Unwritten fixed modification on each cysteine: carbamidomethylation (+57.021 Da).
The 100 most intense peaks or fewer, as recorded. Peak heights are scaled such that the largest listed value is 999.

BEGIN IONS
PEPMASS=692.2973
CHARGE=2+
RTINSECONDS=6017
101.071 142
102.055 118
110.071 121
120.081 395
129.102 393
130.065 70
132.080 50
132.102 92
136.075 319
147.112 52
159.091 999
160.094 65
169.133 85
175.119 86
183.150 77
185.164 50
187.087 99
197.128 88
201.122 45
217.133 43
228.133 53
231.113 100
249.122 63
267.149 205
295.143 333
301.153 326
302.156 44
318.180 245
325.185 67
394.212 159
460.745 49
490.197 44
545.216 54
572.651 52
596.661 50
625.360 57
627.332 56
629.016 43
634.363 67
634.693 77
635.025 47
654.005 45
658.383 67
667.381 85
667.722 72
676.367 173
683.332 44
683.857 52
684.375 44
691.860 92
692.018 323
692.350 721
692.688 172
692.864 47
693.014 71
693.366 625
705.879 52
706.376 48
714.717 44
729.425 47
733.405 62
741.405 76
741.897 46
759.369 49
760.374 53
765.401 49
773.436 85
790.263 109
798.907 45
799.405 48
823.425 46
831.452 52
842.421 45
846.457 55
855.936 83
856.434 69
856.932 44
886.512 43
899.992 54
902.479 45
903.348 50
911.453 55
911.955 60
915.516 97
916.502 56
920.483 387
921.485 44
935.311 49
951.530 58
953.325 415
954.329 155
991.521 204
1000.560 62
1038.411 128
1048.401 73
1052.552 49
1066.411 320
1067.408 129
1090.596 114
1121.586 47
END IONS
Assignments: 132.102 y1 +I; 318.180 y2 +W; 490.197 b5; 953.325 b9; 1066.411 b10 +I; 935.311 b9-H2O; 1048.401 b10-H2O; 1038.411 a10; 136.075 imm. Y; 159.091 imm. W; 160.094 imm. W iso1; 954.329 b9 iso1; 1067.408 b10 iso1
Best hit: YPGGDCTSDIWI (prob. 70%); other (prob. 30%)
Observed mass: 1382.580 Da

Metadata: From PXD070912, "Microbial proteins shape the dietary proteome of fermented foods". Sample conditions: material: tempeh; extract: SDS lysate, S-Trap tryptic peptides. The peptides result from digestion with trypsin. Spectra were acquired by HCD fragmentation; the instrument was Orbitrap Exploris 480.